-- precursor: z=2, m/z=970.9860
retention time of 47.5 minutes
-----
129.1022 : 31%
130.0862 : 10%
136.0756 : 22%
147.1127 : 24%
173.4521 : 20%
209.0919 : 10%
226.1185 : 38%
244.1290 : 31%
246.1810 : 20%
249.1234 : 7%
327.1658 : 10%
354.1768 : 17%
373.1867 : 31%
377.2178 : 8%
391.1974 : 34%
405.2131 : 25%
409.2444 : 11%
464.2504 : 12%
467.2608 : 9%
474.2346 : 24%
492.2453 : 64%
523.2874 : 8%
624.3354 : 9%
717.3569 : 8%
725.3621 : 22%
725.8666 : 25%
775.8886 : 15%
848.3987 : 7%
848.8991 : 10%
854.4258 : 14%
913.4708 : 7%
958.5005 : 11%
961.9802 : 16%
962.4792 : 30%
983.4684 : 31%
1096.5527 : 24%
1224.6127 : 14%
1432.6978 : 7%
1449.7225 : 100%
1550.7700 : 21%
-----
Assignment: DKFTPQQIEETTNYVK (confidence 0.99)
Formula: C86H133N21O30; Precursor mass error: +2.4 ppm; Share of listed intensity explained: 94%; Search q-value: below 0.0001; Protein: Dynamin-like domain-containing protein (SMUL_0554, A0AA86AJT5); Observed mass: 1939.957 Da; Stretches of unproven order: P5-Q6, E10-T11
Fragment annotation: 147.1127 is y1, 246.1810 is y2, 409.2444 is y3, 523.2874 is y4, 624.3354 is y5, 854.4258 is y7, 983.4684 is y8, 1096.5527 is y9, 1224.6127 is y10, 1449.7225 is y12, 725.3621 is y12 2+, 1550.7700 is y13, 775.8886 is y13 2+, 913.4708 is y15 2+, 244.1290 is b2, 391.1974 is b3, 492.2453 is b4, 717.3569 is b6, 958.5005 is b8, 848.3987 is b14 2+, 129.1022 is y1-H2O, 130.0862 is y1-NH3, 1432.6978 is y12-NH3, 226.1185 is b2-H2O, 373.1867 is b3-H2O, 474.2346 is b4-H2O, 464.2504 is a4, 961.9802 is p-H2O 2+, 962.4792 is p-NH3 2+, 249.1234 is int FT, 327.1658 is int TPQ, 354.1768 is int PQQ, 377.2178 is int KFT, 467.2608 is int PQQI, 136.0756 is immonium Y, 725.8666 is y12 2+ isotope, 848.8991 is b14 2+ isotope

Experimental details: Organisms in this study: Sulfurospirillum multivorans and Sulfurospirillum cavolei NBRC 109482. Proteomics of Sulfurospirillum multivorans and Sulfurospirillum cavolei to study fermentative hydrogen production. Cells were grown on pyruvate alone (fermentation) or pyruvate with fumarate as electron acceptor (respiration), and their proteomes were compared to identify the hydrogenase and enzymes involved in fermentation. Sample details: material: cells; extract: crude extract, short SDS gel cleanup. Peptides were produced with trypsin as the protease. The spectra come from Orbitrap Fusion, and fragmentation was by HCD.